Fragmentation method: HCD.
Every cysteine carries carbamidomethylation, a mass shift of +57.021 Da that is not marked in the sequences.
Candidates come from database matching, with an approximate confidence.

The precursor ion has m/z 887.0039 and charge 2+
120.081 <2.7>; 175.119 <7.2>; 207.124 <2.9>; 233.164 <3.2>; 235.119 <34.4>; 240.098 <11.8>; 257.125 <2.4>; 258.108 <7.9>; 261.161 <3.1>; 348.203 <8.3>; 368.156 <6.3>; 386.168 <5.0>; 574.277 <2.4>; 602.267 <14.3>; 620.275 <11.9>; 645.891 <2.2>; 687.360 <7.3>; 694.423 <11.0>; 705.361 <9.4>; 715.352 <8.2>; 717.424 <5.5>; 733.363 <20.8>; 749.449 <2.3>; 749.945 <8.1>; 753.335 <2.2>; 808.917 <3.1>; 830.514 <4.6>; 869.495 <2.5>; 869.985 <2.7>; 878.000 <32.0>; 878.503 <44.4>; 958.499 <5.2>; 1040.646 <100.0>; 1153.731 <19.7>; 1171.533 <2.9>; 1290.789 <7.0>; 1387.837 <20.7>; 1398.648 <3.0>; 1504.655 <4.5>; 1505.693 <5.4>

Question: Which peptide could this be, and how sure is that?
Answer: EQQPHLPLLSTLAGIR
How sure: almost certain
Alternatives: n/a

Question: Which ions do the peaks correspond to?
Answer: 175.119 = y1 | 207.124 = internal PH-CO | 235.119 = internal PH | 240.098 = b2-H2O | 257.125 = internal QQ | 258.108 = b2 | 348.203 = internal PHL | 368.156 = b3-H2O | 386.168 = b3 | 602.267 = b5-H2O | 620.275 = b5 | 645.891 = y12++ | 694.423 = y13++ | 715.352 = b6-H2O | 717.424 = y7 | 733.363 = b6 | 749.449 = y14-H2O++ | 749.945 = y14-NH3++ | 830.514 = y8 | 878.000 = precursor-H2O++ | 878.503 = precursor-H2O++ 13C | 1040.646 = y10 | 1153.731 = y11 | 1290.789 = y12 | 1387.837 = y13

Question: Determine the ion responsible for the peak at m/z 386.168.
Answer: For m/z 386.168, the assignment is b3: the first 3 residues (EQQ), charge 1+.